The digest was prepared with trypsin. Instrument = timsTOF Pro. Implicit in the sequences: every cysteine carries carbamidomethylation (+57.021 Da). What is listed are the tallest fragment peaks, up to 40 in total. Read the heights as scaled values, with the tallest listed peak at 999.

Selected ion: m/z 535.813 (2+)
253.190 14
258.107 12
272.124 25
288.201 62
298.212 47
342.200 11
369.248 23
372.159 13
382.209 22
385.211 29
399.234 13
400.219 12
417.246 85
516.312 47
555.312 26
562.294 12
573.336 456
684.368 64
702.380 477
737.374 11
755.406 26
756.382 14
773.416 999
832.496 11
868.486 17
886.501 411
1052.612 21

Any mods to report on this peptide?
No, nothing to report.

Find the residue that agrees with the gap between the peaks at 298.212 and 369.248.
The spacing of 71.036 matches alanine (A), whose residue mass is 71.037.

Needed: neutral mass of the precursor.
In daltons, 1069.611, from (m/z − 1.00728) × 2.

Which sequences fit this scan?
ALIAEGVELR [0.99]

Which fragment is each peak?
773.416 -> y(7)+ | 702.380 -> y(6)+ | 573.336 -> y(5)+ | 886.501 -> y(8)+ | 417.246 -> y(3)+ | 684.368 -> y(6)-H2O+ | 288.201 -> y(2)+ | 516.312 -> y(4)+ | 298.212 -> b(3)+ | 755.406 -> y(7)-H2O+ | 555.312 -> b(6)+ | 369.248 -> b(4)+ | 868.486 -> y(8)-H2O+ | 756.382 -> y(7)-NH3+ | 399.234 -> y(3)-H2O+ | 400.219 -> y(3)-NH3+ | 258.107 -> AEG internal | 342.200 -> VEL internal